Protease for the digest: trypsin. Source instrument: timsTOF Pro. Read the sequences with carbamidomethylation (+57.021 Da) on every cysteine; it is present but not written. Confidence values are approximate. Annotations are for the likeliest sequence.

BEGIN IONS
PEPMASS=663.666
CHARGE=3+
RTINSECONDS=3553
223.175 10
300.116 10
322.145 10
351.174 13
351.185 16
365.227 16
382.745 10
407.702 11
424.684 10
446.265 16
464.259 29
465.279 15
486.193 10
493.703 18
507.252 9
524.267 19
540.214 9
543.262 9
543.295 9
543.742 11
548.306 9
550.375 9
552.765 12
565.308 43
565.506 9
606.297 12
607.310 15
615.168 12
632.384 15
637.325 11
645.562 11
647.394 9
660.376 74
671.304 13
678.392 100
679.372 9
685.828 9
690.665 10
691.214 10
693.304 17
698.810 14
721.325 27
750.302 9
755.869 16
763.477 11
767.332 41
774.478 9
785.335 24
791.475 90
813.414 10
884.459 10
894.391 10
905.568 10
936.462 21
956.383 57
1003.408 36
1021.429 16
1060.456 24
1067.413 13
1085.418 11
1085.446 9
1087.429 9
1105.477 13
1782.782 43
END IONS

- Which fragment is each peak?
  351.174	b3
464.259	b4
465.279	internal-HITL
565.308	b5
606.297	y5-CH4SO
660.376	b6-H2O
678.392	b6
721.325	y6-CH4SO
763.477	a7
785.335	y6
791.475	b7
936.462	y16-H2O++
956.383	y8
1021.429	y9-CH4SO
1067.413	y9-H2O
1085.418	y9

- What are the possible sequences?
  1. VNHITLILEGNDM(+15.99)SFNR, probability 99%

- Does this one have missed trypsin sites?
  Zero missed sites.

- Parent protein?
  Uncharacterized protein (A0A8C1S2P8, Cyprinus carpio), residues 363 to 379 (shared; other genes: 5).

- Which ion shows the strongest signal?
  m/z 678.392 = b6; the first 6 residues (VNHITL), charge 1+.

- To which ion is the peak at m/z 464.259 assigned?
  m/z 464.259: b4, the first 4 residues (VNHI), charge 1+.